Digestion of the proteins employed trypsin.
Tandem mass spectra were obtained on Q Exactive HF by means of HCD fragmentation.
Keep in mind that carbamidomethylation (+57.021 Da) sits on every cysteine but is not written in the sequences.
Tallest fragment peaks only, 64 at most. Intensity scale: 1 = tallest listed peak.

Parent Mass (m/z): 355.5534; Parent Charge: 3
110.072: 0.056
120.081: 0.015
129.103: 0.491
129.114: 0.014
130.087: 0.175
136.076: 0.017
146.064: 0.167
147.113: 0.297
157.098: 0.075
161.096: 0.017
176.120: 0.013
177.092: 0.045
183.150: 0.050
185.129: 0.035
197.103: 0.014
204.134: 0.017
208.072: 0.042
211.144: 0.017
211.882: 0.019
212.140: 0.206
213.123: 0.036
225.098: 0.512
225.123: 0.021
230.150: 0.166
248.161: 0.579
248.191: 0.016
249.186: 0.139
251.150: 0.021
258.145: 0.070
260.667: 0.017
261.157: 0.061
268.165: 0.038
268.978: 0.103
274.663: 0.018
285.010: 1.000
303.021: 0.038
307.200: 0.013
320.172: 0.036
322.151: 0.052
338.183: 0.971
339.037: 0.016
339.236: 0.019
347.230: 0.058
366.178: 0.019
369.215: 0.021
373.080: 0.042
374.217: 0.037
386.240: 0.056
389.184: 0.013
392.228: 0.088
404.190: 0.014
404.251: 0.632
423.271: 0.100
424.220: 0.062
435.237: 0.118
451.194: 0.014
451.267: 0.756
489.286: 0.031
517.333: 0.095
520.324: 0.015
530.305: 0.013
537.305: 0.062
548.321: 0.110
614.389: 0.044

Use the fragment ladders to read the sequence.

The neutral mass of the precursor (m/z 355.5534, 3+) is 1063.638 Da.

y series, read from the C-terminus, starting from water plus a proton (19.018):
y1 147.113: +128.095 = K
y2 248.161: +101.048 = T
y3 347.230: +99.069 = V
y4 404.251: +57.021 = G
y5 517.333: +113.082 = L/I
y6 614.389: +97.056 = P
Last y ion to MH+: 450.26 = an unassigned stretch

The b series goes from the N-terminus, and its starting value is a proton (1.007):
b2 225.098: +224.091 = a gap, perhaps H + S
b3 338.183: +113.085 = L/I
b4 451.267: +113.084 = L/I
b5 548.321: +97.054 = P

Sequence with mass gaps: <224.091>LLPLGVTK. L is written for L/I.

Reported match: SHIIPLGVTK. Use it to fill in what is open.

Gap 224.091 -> SH (224.091)
Peptide mass: 1063.639 Da (calculated).

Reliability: confident, 99%
What each peak is:
* 110.072 = H immonium
* 129.103 = y1-H2O
* 130.087 = y1-NH3
* 147.113 = y1
* 157.098 = GV internal
* 183.150 = IP-CO internal
* 197.103 = a2
* 211.144 = IP internal
* 225.098 = b2
* 230.150 = y2-H2O
* 248.161 = y2
* 251.150 = HI internal
* 258.145 = GVT internal
* 268.165 = PLG internal
* 274.663 = b5++
* 320.172 = b3-H2O
* 338.183 = b3
* 347.230 = y3
* 386.240 = y4-H2O
* 404.251 = y4
* 423.271 = a4
* 451.267 = b4
* 517.333 = y5
* 520.324 = a5
* 530.305 = b5-H2O
* 548.321 = b5
* 614.389 = y6